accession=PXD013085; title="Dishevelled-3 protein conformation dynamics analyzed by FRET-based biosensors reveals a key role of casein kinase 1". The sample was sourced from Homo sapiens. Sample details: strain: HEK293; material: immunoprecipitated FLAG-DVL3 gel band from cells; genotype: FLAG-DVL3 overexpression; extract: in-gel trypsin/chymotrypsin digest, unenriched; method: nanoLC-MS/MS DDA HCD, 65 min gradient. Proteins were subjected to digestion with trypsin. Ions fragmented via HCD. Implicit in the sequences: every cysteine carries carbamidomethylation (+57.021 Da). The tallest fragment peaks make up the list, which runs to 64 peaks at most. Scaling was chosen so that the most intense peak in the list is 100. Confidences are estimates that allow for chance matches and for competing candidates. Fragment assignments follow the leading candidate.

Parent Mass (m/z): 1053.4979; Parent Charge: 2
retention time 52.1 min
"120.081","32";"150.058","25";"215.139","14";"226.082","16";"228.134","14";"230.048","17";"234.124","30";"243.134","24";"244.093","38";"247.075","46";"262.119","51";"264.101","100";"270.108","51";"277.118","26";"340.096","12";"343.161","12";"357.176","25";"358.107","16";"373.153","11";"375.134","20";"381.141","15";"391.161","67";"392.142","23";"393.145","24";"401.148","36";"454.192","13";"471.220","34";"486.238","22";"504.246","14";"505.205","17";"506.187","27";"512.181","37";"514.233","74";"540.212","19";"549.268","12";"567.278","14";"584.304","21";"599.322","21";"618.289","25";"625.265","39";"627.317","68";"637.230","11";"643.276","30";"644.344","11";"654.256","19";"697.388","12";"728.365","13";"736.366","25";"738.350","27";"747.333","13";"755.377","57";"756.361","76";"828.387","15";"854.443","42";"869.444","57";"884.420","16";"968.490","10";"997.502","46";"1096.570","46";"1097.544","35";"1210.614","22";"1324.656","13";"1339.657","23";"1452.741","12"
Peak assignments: 120.081 immonium F; 150.058 y(1); 215.139 a(2); 243.134 b(2); 247.075 y(2)-NH3; 264.101 y(2); 270.108 int PGD; 343.161 int VNE; 357.176 int NEI; 373.153 int NFE-H2O; 375.134 y(3)-H2O; 391.161 int NFE; 393.145 y(3); 401.148 int PGDM; 471.220 int QVNE; 504.246 int EINF; 505.205 int NFEN; 514.233 int PGDML; 540.212 y(4); 625.265 b(6)-H2O; 627.317 int PGDMLL; 637.230 y(5)-NH3; 643.276 b(6); 654.256 y(5); 728.365 a(7); 738.350 b(7)-H2O; 756.361 b(7); 869.444 b(8); 997.502 b(9); 1096.570 b(10); 1210.614 b(11); 1339.657 b(12); 1452.741 b(13)
Likeliest peptide: IEPGDMLLQVNEINFENM
Conf.: 0.99
Theoretical neutral mass: 2104.9809 Da
Precursor error: +0.2 ppm
Backbone bonds with an ion: 13 of 17
Species: Homo sapiens
Termini: one end was not made by the enzyme
Residues whose order the peaks leave open: I1-E2, P3-M6